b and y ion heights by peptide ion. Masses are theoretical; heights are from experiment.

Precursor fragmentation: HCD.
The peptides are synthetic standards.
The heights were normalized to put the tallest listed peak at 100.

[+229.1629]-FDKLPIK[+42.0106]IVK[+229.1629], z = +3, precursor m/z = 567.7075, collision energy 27
BEGIN PEAKS
310.684[5%] b3²⁺,
367.226[5%] b4²⁺,
376.276[46%] y1,
379.771[19%] y4²⁺,
415.752[31%] b5²⁺,
472.294[18%] b6²⁺,
475.344[92%] y2,
484.839[100%] y6²⁺,
541.381[4%] y7²⁺,
557.347[82%] b7²⁺,
588.428[78%] y3,
613.889[38%] b8²⁺,
620.361[25%] b3,
733.445[65%] b4,
758.534[42%] y4,
871.618[7%] y5,
943.581[12%] b6,
968.671[13%] y6
END PEAKS

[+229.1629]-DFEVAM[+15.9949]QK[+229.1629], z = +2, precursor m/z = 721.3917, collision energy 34
BEGIN PEAKS
345.197[79%] b1,
376.276[51%] y1,
492.266[26%] b2,
504.334[38%] y2,
621.308[100%] b3,
651.370[13%] y3,
720.377[72%] b4,
722.407[22%] y4,
791.414[55%] b5,
821.475[10%] y5,
938.449[7%] b6,
950.518[6%] y6,
1066.508[5%] b7,
1097.586[6%] y7
END PEAKS

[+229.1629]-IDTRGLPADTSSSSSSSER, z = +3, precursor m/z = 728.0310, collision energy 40
BEGIN PEAKS
175.119[73%] y1,
304.162[6%] y2,
343.254[19%] b1,
358.219[14%] b4²⁺,
386.729[11%] b5²⁺,
391.194[5%] y3,
443.271[9%] b6²⁺,
458.281[100%] b2,
478.226[7%] y4,
491.798[6%] b7²⁺,
527.316[7%] b8²⁺,
559.329[8%] b3,
565.258[11%] y5,
584.830[94%] b9²⁺,
635.354[11%] b10²⁺,
649.279[5%] y13²⁺,
652.290[16%] y6,
678.870[10%] b11²⁺,
715.430[2%] b4,
722.386[17%] b12²⁺,
739.322[21%] y7,
765.902[9%] b13²⁺,
772.451[2%] b5,
809.418[7%] b14²⁺,
812.382[4%] y16²⁺,
826.354[27%] y8,
852.934[5%] b15²⁺,
862.906[76%] y17²⁺,
885.536[5%] b6,
913.386[29%] y9,
920.419[5%] y18²⁺,
939.966[2%] b17²⁺,
1004.487[12%] b18²⁺,
1014.433[90%] y10,
1129.460[24%] y11,
1168.652[6%] b9,
1200.497[19%] y12,
1297.550[43%] y13,
1410.634[3%] y14,
1467.656[9%] y15
END PEAKS